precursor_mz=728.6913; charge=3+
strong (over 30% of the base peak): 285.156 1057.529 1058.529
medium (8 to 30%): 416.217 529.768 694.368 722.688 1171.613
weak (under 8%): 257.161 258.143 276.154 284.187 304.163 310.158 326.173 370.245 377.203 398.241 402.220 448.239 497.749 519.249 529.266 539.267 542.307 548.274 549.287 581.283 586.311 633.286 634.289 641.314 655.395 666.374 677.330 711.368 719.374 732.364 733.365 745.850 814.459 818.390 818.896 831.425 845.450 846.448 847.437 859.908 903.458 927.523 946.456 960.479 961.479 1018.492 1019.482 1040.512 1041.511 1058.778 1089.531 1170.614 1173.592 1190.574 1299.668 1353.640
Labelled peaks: b6^2 at 416.217, b5 at 694.368, precursor-18^3 at 722.688, y9 at 1190.574, b6 at 831.425, b7^2 at 497.749, b8^2 at 548.274, y10 at 1353.640, y8 at 1089.531, b10^2 at 641.314, y5 at 549.287, y6 at 903.458, y7 at 1018.492, y3 at 377.203, b4 at 581.283, b15^2 at 1019.482, b8-18^2 at 539.267, a5 at 666.374, b12-18^2 at 859.908, b11^2 isotope at 818.896, b14-17^2 at 946.456, b11^2 at 818.390, y10^2 at 677.330, y2 at 276.154, y11^2 at 745.850, y2-18 at 258.143, y4 at 448.239
Likeliest peptide: RFNYLHYTADK(bio)TATEK
Estimated probability: 0.90
Modifications: biotinylation on K11
Formula: C98H146N26O29S
Backbone bonds with an ion: 12 of 15
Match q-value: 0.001
Precursor neutral mass: 2183.052 Da
Stretches of unproven order: R1-Y4

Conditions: The analysed material came from Myxococcus xanthus. Sample details: material: cells; treatment: biotin 100 µM and cephalexin 35 µg/ml; time: 4 h; medium: 1% CTT liquid medium; extract: streptavidin enrichment of biotinylated proteins, on-bead tryptic digest. The digesting enzyme was trypsin. Recorded with HCD fragmentation (instrument: Orbitrap Exploris 480).